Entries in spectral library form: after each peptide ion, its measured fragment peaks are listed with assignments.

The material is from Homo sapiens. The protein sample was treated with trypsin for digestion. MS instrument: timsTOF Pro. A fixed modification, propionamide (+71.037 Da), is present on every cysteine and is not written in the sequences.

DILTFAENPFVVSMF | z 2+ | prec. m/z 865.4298
Masse 297.126 Int. 0.339 = y2, Masse 342.207 Int. 0.172 = b3
Masse 425.238 Int. 0.307 = b4-H2O, Masse 443.252 Int. 1.000 = b4
Masse 510.264 Int. 0.218, Masse 557.804 Int. 0.142
Masse 558.317 Int. 0.230, Masse 560.787 Int. 0.172
Masse 572.309 Int. 0.903 = b5-H2O, Masse 582.293 Int. 0.165 = y5
Masse 603.317 Int. 0.143, Masse 624.325 Int. 0.335
Masse 658.323 Int. 0.145, Masse 658.359 Int. 0.206
Masse 659.297 Int. 0.171, Masse 661.353 Int. 0.250 = b6
Masse 674.958 Int. 0.190, Masse 737.362 Int. 0.376
Masse 739.331 Int. 0.208, Masse 762.413 Int. 0.158
Masse 773.387 Int. 0.255, Masse 777.758 Int. 0.155
Masse 790.403 Int. 0.443 = b7, Masse 808.403 Int. 0.419 = y7-H2O
Masse 808.738 Int. 0.170, Masse 809.401 Int. 0.473
Masse 826.415 Int. 0.156 = y7, Masse 840.264 Int. 0.217
Masse 840.929 Int. 0.144, Masse 877.446 Int. 0.180
Masse 887.425 Int. 0.224 = b8-NH3, Masse 904.446 Int. 0.196 = b8
Masse 905.454 Int. 0.515, Masse 940.452 Int. 0.180 = y8
Masse 942.527 Int. 0.417, Masse 1001.928 Int. 0.158
Masse 1247.615 Int. 0.145 = b11, Masse 1248.626 Int. 0.305
Masse 1416.716 Int. 0.308 = b13-NH3, Masse 1435.710 Int. 0.144
Reliability: 99%